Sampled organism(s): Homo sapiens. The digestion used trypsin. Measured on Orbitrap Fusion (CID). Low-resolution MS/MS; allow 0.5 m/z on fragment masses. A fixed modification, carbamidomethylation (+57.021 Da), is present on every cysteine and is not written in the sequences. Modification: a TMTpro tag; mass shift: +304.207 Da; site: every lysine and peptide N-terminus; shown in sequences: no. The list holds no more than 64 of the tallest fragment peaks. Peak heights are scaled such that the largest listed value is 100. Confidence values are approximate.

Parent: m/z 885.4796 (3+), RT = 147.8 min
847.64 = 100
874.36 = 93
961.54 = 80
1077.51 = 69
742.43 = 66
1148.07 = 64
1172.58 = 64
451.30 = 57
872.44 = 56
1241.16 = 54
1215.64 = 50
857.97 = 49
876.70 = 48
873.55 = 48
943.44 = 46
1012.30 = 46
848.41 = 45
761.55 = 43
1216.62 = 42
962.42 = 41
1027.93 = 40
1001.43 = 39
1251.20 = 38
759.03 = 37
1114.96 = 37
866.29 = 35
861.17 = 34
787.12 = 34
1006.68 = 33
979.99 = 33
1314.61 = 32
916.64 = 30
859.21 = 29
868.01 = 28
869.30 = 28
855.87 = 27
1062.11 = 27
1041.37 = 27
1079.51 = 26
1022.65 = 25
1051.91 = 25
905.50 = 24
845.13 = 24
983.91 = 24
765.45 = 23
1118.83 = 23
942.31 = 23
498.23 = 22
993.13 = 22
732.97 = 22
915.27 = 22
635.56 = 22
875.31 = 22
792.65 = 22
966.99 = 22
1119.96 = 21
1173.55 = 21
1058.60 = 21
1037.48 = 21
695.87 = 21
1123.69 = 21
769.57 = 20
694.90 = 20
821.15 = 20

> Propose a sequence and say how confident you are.
DLVEISPNPAVTLENFLHWR (very high)

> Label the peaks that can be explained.
498.23 -> y3; 635.56 -> b9^2; 732.97 -> y12-H2O^2; 761.55 -> b4; 847.64 -> y14^2; 872.44 -> y6; 874.36 -> b5; 875.31 -> b5 isotope; 961.54 -> b6; 962.42 -> b6 isotope; 1001.43 -> y7; 1012.30 -> y17^2; 1022.65 -> b16^2; 1058.60 -> b7; 1079.51 -> b17^2; 1148.07 -> b18^2; 1172.58 -> b8; 1173.55 -> b8 isotope; 1215.64 -> y9; 1216.62 -> y9 isotope; 1314.61 -> y10

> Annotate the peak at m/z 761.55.
It is b4 at m/z 761.55: the first 4 residues (DLVE), charge 1+.